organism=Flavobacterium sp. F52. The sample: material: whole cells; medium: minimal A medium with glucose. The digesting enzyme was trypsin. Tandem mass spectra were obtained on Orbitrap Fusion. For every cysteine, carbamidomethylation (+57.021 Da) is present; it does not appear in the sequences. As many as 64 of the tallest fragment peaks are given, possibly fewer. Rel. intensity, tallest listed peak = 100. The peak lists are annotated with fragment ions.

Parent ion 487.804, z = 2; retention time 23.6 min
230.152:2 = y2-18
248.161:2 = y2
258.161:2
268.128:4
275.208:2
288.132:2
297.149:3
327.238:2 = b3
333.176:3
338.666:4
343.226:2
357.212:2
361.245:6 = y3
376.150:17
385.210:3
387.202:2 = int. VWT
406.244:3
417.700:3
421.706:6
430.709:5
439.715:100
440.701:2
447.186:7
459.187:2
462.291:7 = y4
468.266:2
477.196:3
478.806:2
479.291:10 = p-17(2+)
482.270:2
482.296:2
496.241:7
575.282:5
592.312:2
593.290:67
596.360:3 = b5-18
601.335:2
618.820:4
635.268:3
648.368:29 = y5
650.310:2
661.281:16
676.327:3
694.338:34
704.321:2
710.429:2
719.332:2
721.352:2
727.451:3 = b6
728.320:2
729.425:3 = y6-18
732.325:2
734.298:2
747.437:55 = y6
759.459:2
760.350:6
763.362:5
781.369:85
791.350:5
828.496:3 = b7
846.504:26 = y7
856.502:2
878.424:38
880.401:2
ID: KVVWTLTK
Posterior probability: 99%
Elemental formula: C47H79N11O11; Calculated monoisotopic mass: 973.5961 Da; Bond coverage: 7 of 7; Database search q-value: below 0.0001